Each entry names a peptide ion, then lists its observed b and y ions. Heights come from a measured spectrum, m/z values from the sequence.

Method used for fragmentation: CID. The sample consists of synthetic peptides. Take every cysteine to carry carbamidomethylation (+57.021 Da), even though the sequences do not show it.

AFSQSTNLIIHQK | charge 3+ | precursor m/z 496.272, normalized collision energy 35
708.386(3) [y12++]
638.398(2) [y5]
634.852(100) [y11++]
591.336(5) [y10++]
527.306(6) [y9++]
525.314(5) [y4]
412.230(5) [y3]
219.113(8) [b2]

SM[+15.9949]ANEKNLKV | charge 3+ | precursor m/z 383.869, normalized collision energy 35
904.419(2) [b8]
531.784(11) [y9++]
516.761(4) [b9++]
473.308(7) [y4]
458.267(100) [y8++]
422.748(5) [y7++]
365.727(5) [y6++]
359.265(2) [y3]
339.150(4) [b6++]
306.112(17) [b3]
301.205(2) [y5++]
246.181(2) [y2]
235.075(7) [b2]
118.086(2) [y1]

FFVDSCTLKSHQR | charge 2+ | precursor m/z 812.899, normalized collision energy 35
1450.678(8) [b12]
1330.653(13) [y11]
1322.620(13) [b11]
1231.585(31) [y10]
1185.561(10) [b10]
1116.558(51) [y9]
1098.529(11) [b9]
1029.526(26) [y8]
970.434(10) [b8]
869.495(31) [y7]
857.350(3) [b7]
768.448(69) [y6]
756.302(11) [b6]
739.364(25) [y12++]
725.843(3) [b12++]
665.830(67) [y11++]
661.814(2) [b11++]
655.363(64) [y5]
616.296(25) [y10++]
596.271(5) [b5]
593.284(3) [b10++]
558.783(52) [y9++]
549.768(7) [b9++]
527.268(100) [y4]
515.267(8) [y8++]
509.239(23) [b4]
440.236(25) [y3]
394.213(5) [b3]
303.178(8) [y2]
295.144(13) [b2]

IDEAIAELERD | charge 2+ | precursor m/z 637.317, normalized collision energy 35
1160.543(2) [y10]
1045.516(9) [y9]
984.488(13) [b9]
916.473(11) [y8]
855.446(17) [b8]
845.436(22) [y7]
742.362(14) [b7]
732.352(85) [y6]
661.315(29) [y5]
613.319(19) [b6]
580.775(4) [y10++]
570.798(100) [b10++]
542.282(33) [b5]
532.273(23) [y4]
523.262(3) [y9++]
429.198(27) [b4]
419.188(22) [y3]
358.161(6) [b3]
290.146(12) [y2]
229.118(5) [b2]

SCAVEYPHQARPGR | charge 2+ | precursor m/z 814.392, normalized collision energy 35
1453.664(13) [b13]
1396.643(3) [b12]
1380.713(3) [y12]
1309.676(5) [y11]
1299.590(43) [b11]
1210.608(11) [y10]
1143.489(8) [b10]
1081.565(13) [y9]
1072.452(19) [b9]
944.393(6) [b8]
918.502(43) [y8]
821.449(3) [y7]
807.334(5) [b7]
770.875(21) [y13++]
727.336(8) [b13++]
710.281(11) [b6]
698.825(5) [b12++]
690.860(17) [y12++]
684.390(10) [y6]
655.342(14) [y11++]
650.299(10) [b11++]
605.807(16) [y10++]
572.248(6) [b10++]
556.331(11) [y5]
547.218(8) [b5]
541.286(100) [y9++]
485.294(10) [y4]
472.700(3) [b8++]
459.754(19) [y8++]
418.175(11) [b4]
411.228(25) [y7++]
329.193(41) [y3]
319.107(16) [b3]
248.070(5) [b2]

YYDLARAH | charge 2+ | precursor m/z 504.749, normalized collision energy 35
853.420(17) [b7]
845.426(7) [y7]
782.383(6) [b6]
682.363(100) [y6]
626.282(2) [b5]
567.336(29) [y5]
555.245(3) [b4]
454.252(38) [y4]
442.161(31) [b3]
423.217(17) [y7++]
391.695(8) [b6++]
383.215(14) [y3]
341.685(9) [y6++]
327.134(15) [b2]
284.172(2) [y5++]
227.114(3) [y2]
156.077(6) [y1]

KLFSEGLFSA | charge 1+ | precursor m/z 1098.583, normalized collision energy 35
1009.535(58) [b9]
970.488(3) [y9]
922.503(100) [b8]
857.404(5) [y8]
775.435(55) [b7]
710.336(4) [y7]
662.351(7) [b6]
623.304(2) [y6]
605.329(17) [b5]
476.287(4) [b4]
389.255(3) [b3]